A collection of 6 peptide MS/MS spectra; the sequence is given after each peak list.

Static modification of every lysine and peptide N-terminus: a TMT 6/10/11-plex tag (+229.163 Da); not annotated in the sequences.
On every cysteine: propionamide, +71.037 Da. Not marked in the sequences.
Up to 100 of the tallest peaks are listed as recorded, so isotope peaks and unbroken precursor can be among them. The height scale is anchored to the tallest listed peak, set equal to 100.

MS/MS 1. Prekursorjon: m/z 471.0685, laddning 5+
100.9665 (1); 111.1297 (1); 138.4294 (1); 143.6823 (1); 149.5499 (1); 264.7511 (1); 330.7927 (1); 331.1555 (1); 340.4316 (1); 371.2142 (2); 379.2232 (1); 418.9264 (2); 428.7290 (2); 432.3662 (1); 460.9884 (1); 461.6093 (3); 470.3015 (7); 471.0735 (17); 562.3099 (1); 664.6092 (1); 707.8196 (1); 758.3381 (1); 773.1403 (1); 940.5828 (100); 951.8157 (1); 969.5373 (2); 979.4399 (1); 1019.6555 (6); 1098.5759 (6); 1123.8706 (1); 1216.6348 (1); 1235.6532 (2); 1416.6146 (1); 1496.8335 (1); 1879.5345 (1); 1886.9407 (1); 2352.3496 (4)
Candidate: KVWFPHELDGQGARPR
Confidence: strong, 90%
Other possibilities: -
Peaks accounted for:
y7 2+	371.2142
y8 2+	428.7290
b7 3+	461.6093
parent 5+	471.0735
y9	969.5373
b4	1019.6555
y10	1098.5759

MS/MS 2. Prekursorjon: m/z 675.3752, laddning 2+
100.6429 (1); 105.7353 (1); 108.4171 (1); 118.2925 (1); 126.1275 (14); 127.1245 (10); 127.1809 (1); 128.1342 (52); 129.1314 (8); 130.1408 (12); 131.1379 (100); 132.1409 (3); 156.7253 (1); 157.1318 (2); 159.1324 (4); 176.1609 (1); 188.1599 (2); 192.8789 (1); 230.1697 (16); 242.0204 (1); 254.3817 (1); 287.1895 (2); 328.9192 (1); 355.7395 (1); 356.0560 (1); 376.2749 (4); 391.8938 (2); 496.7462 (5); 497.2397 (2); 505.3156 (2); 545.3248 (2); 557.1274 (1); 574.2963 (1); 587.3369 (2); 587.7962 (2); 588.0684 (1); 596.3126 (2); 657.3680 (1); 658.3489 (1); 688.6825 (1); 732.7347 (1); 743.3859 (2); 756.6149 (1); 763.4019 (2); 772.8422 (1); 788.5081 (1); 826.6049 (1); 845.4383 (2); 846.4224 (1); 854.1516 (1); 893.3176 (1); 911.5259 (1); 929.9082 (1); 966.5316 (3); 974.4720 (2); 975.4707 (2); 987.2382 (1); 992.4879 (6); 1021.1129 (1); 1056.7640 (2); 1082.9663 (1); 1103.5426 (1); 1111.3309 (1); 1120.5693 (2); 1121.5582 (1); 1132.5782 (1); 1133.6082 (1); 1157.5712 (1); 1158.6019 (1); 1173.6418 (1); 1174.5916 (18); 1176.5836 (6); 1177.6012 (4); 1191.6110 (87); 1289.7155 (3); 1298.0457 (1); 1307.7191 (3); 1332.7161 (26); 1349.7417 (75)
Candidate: GSGREEEK
Confidence: strong, 90%
Other possibilities: -
Peaks accounted for:
reporter ion	126.1275
reporter ion	127.1245
reporter ion	128.1342
reporter ion	129.1314
reporter ion	130.1408
reporter ion	131.1379
reporter ion M+1	132.1409
whole tag	230.1697
b1	287.1895
y1	376.2749
y2	505.3156
b4	587.3369
y4	763.4019
b6	845.4383
b7	974.4720
b7 M+1	975.4707
parent	1349.7417

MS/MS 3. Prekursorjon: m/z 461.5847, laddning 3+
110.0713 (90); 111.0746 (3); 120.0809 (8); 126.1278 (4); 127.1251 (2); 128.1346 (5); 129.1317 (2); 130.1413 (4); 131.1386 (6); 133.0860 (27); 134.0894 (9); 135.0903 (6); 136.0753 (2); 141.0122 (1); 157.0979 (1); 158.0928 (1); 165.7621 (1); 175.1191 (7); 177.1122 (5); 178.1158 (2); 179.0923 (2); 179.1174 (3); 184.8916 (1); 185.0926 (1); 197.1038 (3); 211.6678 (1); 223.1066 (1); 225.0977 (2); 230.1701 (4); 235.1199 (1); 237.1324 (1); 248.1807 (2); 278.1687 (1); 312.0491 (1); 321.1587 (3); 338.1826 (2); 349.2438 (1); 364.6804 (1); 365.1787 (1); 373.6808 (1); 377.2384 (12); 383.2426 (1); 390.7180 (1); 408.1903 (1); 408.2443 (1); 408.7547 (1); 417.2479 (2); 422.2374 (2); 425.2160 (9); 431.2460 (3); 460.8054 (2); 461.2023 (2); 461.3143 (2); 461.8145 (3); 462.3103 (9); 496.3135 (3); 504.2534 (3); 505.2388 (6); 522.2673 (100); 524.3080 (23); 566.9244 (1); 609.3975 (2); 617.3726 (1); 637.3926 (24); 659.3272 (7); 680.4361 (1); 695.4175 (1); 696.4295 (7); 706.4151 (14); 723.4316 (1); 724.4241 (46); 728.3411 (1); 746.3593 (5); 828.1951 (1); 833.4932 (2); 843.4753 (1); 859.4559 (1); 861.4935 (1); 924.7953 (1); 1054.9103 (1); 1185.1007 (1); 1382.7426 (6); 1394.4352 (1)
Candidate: FFLSHPSYR
Confidence: very strong, 99%
Other possibilities: -
Peaks accounted for:
imm(H)	110.0713
imm(H) M+1	111.0746
imm(F)	120.0809
reporter ion	126.1278
reporter ion	127.1251
reporter ion	128.1346
reporter ion	129.1317
reporter ion	130.1413
reporter ion	131.1386
imm(Y)	136.0753
internal PS-CO	157.0979
y1-NH3	158.0928
y1	175.1191
internal PS	185.0926
internal SH-CO	197.1038
internal SH	225.0977
whole tag	230.1701
internal HP	235.1199
y2-NH3	321.1587
y2	338.1826
a1	349.2438
y6-H2O 2+	364.6804
y6 2+	373.6808
b1	377.2384
y3-NH3	408.1903
b5-H2O 2+	422.2374
y3	425.2160
b5 2+	431.2460
a2	496.3135
y4-H2O	504.2534
y4-NH3	505.2388
y4	522.2673
b2	524.3080
a3	609.3975
b3	637.3926
y5	659.3272
a4	696.4295
b4-H2O	706.4151
b4	724.4241
y6	746.3593
b5-H2O	843.4753
parent	1382.7426

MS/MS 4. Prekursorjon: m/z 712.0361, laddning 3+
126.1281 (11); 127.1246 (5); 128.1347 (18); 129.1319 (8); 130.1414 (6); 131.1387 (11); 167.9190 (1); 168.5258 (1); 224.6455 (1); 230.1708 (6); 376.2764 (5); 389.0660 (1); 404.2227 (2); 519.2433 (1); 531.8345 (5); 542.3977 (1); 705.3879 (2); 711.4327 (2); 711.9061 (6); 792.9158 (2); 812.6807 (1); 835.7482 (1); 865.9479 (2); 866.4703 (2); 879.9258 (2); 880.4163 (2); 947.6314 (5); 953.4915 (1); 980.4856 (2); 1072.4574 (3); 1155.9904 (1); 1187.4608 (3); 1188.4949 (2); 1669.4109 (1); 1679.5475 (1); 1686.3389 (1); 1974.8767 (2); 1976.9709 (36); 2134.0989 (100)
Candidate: CFCMTDDKVDK
Confidence: strong, 90%
Other possibilities: -
Peaks accounted for:
reporter ion	126.1281
reporter ion	127.1246
reporter ion	128.1347
reporter ion	129.1319
reporter ion	130.1414
reporter ion	131.1387
whole tag	230.1708
y1	376.2764
b1	404.2227
y5 2+	531.8345
y8 2+	705.3879
y10 2+	865.9479
b10 2+	879.9258
y4	947.6314
b6	1072.4574
b7	1187.4608
parent	2134.0989

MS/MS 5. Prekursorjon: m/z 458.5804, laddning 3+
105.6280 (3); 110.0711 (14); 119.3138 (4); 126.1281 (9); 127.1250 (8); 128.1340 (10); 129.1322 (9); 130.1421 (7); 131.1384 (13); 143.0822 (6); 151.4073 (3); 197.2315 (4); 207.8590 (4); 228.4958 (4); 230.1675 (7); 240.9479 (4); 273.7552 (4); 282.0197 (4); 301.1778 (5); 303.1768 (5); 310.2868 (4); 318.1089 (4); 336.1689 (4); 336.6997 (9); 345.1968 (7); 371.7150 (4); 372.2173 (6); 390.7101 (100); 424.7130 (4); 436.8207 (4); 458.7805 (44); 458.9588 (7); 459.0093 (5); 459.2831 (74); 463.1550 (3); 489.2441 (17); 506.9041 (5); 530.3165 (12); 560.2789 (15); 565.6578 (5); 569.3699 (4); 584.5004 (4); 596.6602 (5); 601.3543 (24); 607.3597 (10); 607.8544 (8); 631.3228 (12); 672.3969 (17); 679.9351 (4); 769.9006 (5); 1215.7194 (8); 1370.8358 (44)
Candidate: GTAAAAAAAGEGAR
Confidence: very strong, 99%
Other possibilities: -
Peaks accounted for:
reporter ion	126.1281
reporter ion	127.1250
reporter ion	128.1340
reporter ion	129.1322
reporter ion	130.1421
reporter ion	131.1384
y3	303.1768
y5	489.2441
b4	530.3165
y6	560.2789
b5	601.3543
y7	631.3228
b6	672.3969

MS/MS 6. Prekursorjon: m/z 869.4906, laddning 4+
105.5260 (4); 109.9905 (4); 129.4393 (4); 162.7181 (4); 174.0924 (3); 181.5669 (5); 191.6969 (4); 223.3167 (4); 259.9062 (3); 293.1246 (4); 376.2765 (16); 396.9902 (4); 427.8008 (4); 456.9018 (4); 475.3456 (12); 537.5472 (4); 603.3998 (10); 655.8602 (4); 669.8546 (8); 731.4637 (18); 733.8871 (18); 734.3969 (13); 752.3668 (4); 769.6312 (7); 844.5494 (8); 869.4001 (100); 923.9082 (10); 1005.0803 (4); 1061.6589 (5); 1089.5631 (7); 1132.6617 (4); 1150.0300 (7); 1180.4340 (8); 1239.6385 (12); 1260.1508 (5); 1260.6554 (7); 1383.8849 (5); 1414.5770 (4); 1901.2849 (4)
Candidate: AHVTLGCAADVQPVQTGLDLLDILQQVK
Confidence: strong, 90%
Other possibilities: -
Peaks accounted for:
y1	376.2765
y2	475.3456
y3	603.3998
b11 2+	669.8546
y4	731.4637
b12 2+	733.8871
y5	844.5494
b10	1239.6385

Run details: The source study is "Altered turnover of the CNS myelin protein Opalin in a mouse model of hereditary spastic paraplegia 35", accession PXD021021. In terms of species, the sample is from Mus musculus. The protease used was trypsin. MS used: LTQ Orbitrap Velos. Processing: isotope clusters collapsed and converted to charge 1; other peaks left as measured.